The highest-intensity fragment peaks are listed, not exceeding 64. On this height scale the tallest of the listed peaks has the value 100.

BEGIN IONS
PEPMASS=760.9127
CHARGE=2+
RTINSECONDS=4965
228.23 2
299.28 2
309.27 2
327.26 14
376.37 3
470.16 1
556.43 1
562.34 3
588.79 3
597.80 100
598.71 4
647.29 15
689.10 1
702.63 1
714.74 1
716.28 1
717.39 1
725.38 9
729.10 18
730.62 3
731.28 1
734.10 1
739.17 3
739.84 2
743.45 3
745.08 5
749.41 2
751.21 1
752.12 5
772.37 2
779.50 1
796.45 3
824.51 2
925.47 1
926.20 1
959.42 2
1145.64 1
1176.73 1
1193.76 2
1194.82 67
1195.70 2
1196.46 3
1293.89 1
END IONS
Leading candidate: NLVPGDTVYGEK[+229.1629]
Confidence: confident, 99%
Not ruled out: nothing close
Molecular formula: C65[13C]4H110N15[15N]O22
Monoisotopic mass: 1519.8085 Da
Precursor mass error: +1.5 ppm
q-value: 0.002
Protein match: rRNA 2'-O-methyltransferase fibrillarin (PAPYR_3237, A0ABQ8UQ75)
Protein positions: 97-108
Taxon: Paratrimastix pyriformis
Observed mass: 1519.811 Da
Stretches of unproven order: N1-L2, P4-V8, G10-E11
Identified fragments: 597.80: y9++; 1194.82: y9; 647.29: y10++; 327.26: b3; 725.38: y4; 752.12: precursor-H2O++; 562.34: y3; 588.79: y9-H2O++; 796.45: b8; 376.37: y1; 228.23: b2; 1195.70: y9 13C

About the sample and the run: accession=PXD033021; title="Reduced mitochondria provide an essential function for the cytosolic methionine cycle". Sample source (organism): Paratrimastix pyriformis. Conditions of this sample: material: cells; tmt channels: differential centrifugation subcellular fractions (LOPIT). Digestion of the proteins employed trypsin. Acquired on Orbitrap Fusion with CID. Low-resolution MS/MS; allow 0.5 m/z on fragment masses.